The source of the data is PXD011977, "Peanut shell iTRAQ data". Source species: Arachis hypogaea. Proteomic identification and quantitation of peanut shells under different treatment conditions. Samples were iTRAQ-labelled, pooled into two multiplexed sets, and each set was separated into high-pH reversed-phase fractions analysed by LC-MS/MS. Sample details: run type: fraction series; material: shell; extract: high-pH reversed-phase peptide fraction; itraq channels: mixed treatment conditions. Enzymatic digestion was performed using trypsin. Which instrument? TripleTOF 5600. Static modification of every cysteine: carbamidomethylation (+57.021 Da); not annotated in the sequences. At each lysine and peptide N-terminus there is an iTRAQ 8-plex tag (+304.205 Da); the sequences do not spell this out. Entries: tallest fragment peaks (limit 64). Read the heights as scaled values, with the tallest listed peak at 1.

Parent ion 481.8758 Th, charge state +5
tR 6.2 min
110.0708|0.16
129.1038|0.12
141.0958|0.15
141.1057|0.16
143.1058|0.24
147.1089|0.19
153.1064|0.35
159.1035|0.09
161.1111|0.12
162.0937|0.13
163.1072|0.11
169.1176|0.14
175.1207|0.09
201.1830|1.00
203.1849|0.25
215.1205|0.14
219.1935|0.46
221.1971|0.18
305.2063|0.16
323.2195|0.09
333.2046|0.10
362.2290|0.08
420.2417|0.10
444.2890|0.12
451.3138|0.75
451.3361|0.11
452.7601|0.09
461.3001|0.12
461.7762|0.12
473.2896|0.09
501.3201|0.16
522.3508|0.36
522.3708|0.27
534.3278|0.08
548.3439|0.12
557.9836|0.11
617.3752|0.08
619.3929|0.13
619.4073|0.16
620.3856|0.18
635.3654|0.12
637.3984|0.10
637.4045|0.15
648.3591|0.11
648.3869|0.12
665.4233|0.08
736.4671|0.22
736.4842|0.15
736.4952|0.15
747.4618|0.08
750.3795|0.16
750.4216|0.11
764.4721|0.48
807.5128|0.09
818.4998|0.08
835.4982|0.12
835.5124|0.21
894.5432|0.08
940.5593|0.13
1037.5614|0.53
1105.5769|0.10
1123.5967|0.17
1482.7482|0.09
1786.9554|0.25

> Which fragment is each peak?
451.31 is y1, 522.35 is y2, 619.41 is y3, 333.20 is b3++, 764.47 is b4, 835.51 is b5, 461.78 is b6++, 1037.56 is b7, 557.98 is b10+++, 1786.96 is b11, 648.39 is b3-NH3, 452.76 is b6-H2O++, 637.40 is a3, 807.51 is a5, 635.37 is int N[+0.9840]SK

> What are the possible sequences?
RGFVASN[+0.9840]SKDDPAK
Confidence: 95%

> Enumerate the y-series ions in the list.
y1, y2 and y3.